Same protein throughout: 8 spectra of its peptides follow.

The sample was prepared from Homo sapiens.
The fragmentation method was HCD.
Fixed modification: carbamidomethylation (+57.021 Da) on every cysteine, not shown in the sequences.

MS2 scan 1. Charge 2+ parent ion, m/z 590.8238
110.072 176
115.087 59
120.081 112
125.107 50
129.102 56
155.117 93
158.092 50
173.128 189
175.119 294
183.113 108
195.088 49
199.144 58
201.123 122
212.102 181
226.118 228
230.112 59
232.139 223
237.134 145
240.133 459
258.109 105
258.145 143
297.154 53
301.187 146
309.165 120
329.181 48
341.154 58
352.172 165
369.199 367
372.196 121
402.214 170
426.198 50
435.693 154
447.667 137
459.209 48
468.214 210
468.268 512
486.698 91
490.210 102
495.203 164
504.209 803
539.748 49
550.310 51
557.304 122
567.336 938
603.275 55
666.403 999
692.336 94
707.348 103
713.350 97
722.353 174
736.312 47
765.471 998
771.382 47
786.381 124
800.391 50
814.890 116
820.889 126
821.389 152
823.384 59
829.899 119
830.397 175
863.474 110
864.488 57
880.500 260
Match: ASAADVVVVHGR
Reliability: confident, 99%
Annotation:
175.119	y1
232.139	y2
369.199	y3
468.268	y4
567.336	y5
666.403	y6
765.471	y7
880.500	y8
230.112	b3
158.092	y1-NH3
352.172	y3-NH3
550.310	y5-NH3
863.474	y8-NH3
212.102	b3-H2O
195.088	internal HG
199.144	internal VV
237.134	internal VH
258.109	internal AAD
110.072	immonium H

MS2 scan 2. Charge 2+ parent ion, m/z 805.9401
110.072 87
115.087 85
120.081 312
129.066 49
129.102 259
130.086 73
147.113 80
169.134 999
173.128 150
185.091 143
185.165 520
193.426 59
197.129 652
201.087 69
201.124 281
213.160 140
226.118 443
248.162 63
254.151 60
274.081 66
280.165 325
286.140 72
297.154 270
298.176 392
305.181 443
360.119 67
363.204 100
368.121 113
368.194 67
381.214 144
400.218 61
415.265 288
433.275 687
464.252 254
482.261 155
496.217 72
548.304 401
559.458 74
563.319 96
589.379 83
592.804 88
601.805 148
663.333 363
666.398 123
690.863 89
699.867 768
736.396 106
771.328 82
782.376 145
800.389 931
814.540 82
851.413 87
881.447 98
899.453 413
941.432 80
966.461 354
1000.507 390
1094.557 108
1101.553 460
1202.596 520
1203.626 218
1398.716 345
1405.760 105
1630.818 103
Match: IVPVTTTVHDDKGTK
Reliability: confident, 99%
Annotation:
147.113	y1
248.162	y2
305.181	y3
433.275	y4
548.304	y5
663.333	y6
800.389	y7
899.453	y8
1000.507	y9
1101.553	y10
1202.596	y11
601.805	y11^2+
1398.716	y13
699.867	y13^2+
213.160	b2
129.102	y1-H2O
130.086	y1-NH3
415.265	y4-H2O
782.376	y7-H2O
881.447	y8-H2O
592.804	y11-H2O^2+
690.863	y13-H2O^2+
185.165	a2
169.134	internal VP-CO
173.128	internal VT-CO
197.129	internal VP
201.124	internal VT
280.165	internal PVT-H2O
298.176	internal PVT
368.121	internal HDD
496.217	internal HDDK
110.072	immonium H

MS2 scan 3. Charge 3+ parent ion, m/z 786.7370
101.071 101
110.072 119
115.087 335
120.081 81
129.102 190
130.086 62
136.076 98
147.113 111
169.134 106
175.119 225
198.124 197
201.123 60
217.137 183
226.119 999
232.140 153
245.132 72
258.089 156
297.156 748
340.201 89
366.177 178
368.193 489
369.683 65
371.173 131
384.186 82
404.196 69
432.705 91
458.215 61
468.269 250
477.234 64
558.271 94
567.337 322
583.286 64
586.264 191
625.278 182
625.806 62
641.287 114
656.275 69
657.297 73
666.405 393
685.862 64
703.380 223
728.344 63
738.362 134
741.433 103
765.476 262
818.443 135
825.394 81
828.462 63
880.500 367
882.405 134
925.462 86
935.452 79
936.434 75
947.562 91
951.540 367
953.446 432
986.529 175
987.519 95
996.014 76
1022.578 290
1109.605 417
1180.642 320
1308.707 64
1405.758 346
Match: PQAAPCLSGAPQASAADVVVVHGR
Reliability: confident, 99%
Annotation:
175.119	y1
232.140	y2
468.269	y4
567.337	y5
666.405	y6
765.476	y7
880.500	y8
951.540	y9
1022.578	y10
1109.605	y11
1180.642	y12
1308.707	y13
1405.758	y14
703.380	y14^2+
996.014	y20^2+
226.119	b2
297.156	b3
368.193	b4
625.278	b6
738.362	b7
825.394	b8
882.405	b9
953.446	b10
935.452	b10-H2O
936.434	b10-NH3
198.124	a2
340.201	a4
925.462	a10
201.123	internal LS
258.089	internal PC
371.173	internal PCL
384.186	internal PQAS
586.264	internal PCLSGA
101.071	immonium Q
110.072	immonium H

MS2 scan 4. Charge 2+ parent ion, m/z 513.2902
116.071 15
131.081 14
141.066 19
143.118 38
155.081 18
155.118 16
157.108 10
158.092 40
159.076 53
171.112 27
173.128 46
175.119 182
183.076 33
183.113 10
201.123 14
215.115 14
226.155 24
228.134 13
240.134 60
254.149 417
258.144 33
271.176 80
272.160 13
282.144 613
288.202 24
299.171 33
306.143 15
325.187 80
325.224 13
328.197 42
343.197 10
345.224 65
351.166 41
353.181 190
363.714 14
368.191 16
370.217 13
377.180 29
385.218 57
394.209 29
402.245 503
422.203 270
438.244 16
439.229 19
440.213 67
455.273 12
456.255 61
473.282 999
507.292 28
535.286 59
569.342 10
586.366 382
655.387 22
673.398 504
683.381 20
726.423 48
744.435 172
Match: (pyro)-QAVASIAGGIR
Reliability: confident, 99%
Annotation:
175.119	y1
288.202	y2
345.224	y3
402.245	y4
473.282	y5
586.366	y6
673.398	y7
744.435	y8
183.076	b2
282.144	b3
353.181	b4
440.213	b5
157.108	y1-H2O
158.092	y1-NH3
271.176	y2-NH3
328.197	y3-NH3
385.218	y4-NH3
456.255	y5-NH3
569.342	y6-NH3
655.387	y7-H2O
726.423	y8-H2O
363.714	y8-H2O^2+
422.203	b5-H2O
535.286	b6-H2O
155.081	a2
254.149	a3
325.187	a4
131.081	internal AS-CO
141.066	internal AS-H2O
143.118	internal AV-CO
159.076	internal AS
171.112	internal AV
173.128	internal SI-CO
183.113	internal SI-H2O
201.123	internal SI
228.134	internal GGI
240.134	internal VAS-H2O
258.144	internal VAS
272.160	internal ASI
299.171	internal IAGG
343.197	internal ASIA

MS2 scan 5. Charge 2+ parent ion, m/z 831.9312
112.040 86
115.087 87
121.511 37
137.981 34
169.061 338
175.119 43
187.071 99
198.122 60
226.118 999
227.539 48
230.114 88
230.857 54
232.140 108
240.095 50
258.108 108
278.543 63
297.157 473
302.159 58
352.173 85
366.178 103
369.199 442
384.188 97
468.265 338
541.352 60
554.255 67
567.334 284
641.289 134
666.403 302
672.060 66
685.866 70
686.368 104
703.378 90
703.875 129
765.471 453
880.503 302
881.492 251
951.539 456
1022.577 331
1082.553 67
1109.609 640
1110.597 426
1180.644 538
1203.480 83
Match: (ac)-SGAPQASAADVVVVHGR
Reliability: confident, 99%
Annotation:
175.119	y1
232.140	y2
369.199	y3
468.265	y4
567.334	y5
666.403	y6
765.471	y7
880.503	y8
951.539	y9
1022.577	y10
1109.609	y11
1180.644	y12
703.378	y14^2+
187.071	b2
258.108	b3
554.255	b6
641.289	b7
352.173	y3-NH3
169.061	b2-H2O
240.095	b3-H2O
230.114	a3
198.122	internal PQ-CO
226.118	internal PQ
297.157	internal APQ
384.188	internal PQAS
703.875	y14^2+ 13C

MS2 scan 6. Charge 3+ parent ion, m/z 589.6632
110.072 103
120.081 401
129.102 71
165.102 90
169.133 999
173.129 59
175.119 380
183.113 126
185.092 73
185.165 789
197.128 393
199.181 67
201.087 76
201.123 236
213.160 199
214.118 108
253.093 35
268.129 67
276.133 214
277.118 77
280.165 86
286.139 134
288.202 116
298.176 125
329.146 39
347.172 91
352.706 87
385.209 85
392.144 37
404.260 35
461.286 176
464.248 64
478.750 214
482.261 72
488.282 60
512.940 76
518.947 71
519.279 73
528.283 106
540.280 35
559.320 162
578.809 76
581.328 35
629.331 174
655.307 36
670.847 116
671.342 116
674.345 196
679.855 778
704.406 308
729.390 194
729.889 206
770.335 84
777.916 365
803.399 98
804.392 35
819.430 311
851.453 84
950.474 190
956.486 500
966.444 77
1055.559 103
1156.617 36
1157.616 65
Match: IVPVTTTVHDDKGTKR
Reliability: confident, 99%
Annotation:
175.119	y1
404.260	y3
461.286	y4
704.406	y6
352.706	y6^2+
819.430	y7
956.486	y8
478.750	y8^2+
1055.559	y9
528.283	y9^2+
1156.617	y10
578.809	y10^2+
629.331	y11^2+
679.855	y12^2+
729.390	y13^2+
777.916	y14^2+
518.947	y14^3+
213.160	b2
519.279	y9-H2O^2+
670.847	y12-H2O^2+
671.342	y12-NH3^2+
185.165	a2
169.133	internal VP-CO
173.129	internal VT-CO
183.113	internal VT-H2O
197.128	internal VP
201.123	internal VT
253.093	internal HD
280.165	internal PVT-H2O
298.176	internal PVT
110.072	immonium H
729.889	y13^2+ 13C

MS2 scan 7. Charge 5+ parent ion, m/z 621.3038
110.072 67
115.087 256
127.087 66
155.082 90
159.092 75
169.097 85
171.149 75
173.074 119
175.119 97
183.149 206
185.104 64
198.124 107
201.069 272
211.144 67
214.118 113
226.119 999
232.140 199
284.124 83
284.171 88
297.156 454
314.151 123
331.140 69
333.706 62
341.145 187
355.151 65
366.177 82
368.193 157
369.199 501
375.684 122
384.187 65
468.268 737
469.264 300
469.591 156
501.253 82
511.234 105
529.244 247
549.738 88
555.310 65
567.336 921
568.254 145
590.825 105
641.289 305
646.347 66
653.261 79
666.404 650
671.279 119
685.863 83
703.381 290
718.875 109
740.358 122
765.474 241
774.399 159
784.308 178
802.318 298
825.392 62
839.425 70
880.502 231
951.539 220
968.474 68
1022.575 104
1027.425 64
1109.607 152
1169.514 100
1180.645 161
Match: PADSGWMPQAAPCLSGAPQASAADVVVVHGR
Reliability: confident, 98%
Annotation:
175.119	y1
232.140	y2
369.199	y3
185.104	y3^2+
468.268	y4
567.336	y5
284.171	y5^2+
666.404	y6
333.706	y6^2+
765.474	y7
880.502	y8
951.539	y9
1022.575	y10
1109.607	y11
555.310	y11^2+
1180.645	y12
590.825	y12^2+
703.381	y14^2+
169.097	b2
284.124	b3
646.347	y13-NH3^2+
198.124	internal PQ-CO
226.119	internal PQ
297.156	internal PQA
331.140	internal SGW
368.193	internal PQAA
384.187	internal PQAS
110.072	immonium H
159.092	immonium W

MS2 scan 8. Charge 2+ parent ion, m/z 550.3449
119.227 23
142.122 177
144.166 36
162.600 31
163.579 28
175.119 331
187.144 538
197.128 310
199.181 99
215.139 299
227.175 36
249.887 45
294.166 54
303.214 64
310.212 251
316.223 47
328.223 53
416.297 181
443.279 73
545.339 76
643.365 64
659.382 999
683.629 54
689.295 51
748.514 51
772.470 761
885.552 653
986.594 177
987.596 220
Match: ITLLNELKR
Reliability: confident, 99%
Annotation:
175.119	y1
303.214	y2
416.297	y3
545.339	y4
659.382	y5
772.470	y6
885.552	y7
443.279	y7^2+
986.594	y8
215.139	b2
328.223	b3
197.128	b2-H2O
310.212	b3-H2O
187.144	a2
199.181	internal LL-CO
227.175	internal LL
987.596	y8 13C

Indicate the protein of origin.
3-ketoacyl-CoA thiolase, peroxisomal (ACAA1, P09110).

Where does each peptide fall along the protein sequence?
PADSGWMPQAAPCLSGAPQASAADVVVVHGR (14-44), PQAAPCLSGAPQASAADVVVVHGR (21-44), SGAPQASAADVVVVHGR (28-44), ASAADVVVVHGR (33-44), QAVASIAGGIR (128-138), IVPVTTTVHDDKGTK (223-237), IVPVTTTVHDDKGTKR (223-238), ITLLNELKR (388-396).

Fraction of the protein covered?
That is 67 of 424 residues, so 16%.